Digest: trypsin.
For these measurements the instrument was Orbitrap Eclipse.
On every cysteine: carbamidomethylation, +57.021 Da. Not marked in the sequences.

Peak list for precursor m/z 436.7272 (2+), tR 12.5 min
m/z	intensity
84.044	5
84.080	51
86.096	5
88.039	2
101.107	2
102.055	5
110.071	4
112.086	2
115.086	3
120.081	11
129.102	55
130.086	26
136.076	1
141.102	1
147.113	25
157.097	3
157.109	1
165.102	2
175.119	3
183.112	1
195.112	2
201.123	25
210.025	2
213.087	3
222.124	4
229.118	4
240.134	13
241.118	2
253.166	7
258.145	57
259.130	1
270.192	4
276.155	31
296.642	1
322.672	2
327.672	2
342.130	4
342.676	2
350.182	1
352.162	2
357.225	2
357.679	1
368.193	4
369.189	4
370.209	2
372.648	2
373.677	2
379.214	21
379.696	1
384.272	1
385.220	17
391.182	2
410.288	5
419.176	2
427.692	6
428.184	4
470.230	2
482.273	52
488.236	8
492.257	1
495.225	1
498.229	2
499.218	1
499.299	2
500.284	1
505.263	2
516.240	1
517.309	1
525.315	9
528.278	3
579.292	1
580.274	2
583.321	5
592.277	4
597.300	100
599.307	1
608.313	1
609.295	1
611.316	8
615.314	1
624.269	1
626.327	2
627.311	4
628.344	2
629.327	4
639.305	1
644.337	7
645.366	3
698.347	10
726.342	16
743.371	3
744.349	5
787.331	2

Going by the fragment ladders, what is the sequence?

Precursor m/z 436.7272 at 2+ works out to 871.440 Da neutral mass.

Stepping through the y ions from the C-terminus, beginning from water plus a proton (19.018):
y1 147.113: +128.095 = K
y2 276.155: +129.042 = E
y3 391.182: +115.027 = D
y4 488.236: +97.054 = P
y5 644.337: +156.101 = R
Last y -> MH+ (whole peptide): 228.11 = maybe D + L/I, or E + V, or M + P; order not shown

b ladder from the N-terminus, baseline proton = 1.007:
b2 229.118: +228.111 = maybe D + L/I, or E + V, or M + P; order not shown
b3 385.220: +156.102 = R
b4 482.273: +97.053 = P
b5 597.300: +115.027 = D
b6 726.342: +129.042 = E
Whole peptide (MH+, less water) minus the last b ion: 128.09 = K

Partial sequence: (228.111 Da)RPDEK.

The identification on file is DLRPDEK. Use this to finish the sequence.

- DL: calculated 228.111, observed 228.111
Whole peptide: calculated 871.440 Da, measured 871.440.

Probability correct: 0.99
What each peak is: b5 (597.30), y2-H2O (258.15), y1-H2O (129.10), b4 (482.27), immonium K-NH3 (84.08), y2 (276.16), y1-NH3 (130.09), a2 (201.12), y1 (147.11), y6++ (379.21), b3 (385.22), b6 (726.34), a6 (698.35), y4 (488.24), y5 (644.34), immonium E-H2O (84.04), immonium L/I (86.10), immonium E (102.06), b2 (229.12), int RPD (369.19), y5-NH3 (627.31), int LR (270.19), b3-NH3 (368.19), int PDE (342.13), int PD (213.09), a3 (357.23), y4-H2O (470.23), immonium K (101.11), y6-H2O++ (370.21), y3 (391.18), b5-NH3 (580.27), y5-H2O (626.33), a1 (88.04), int RPDE (498.23), immonium R-NH3 (112.09), y5++ (322.67), y2-NH3 (259.13), b5-H2O (579.29)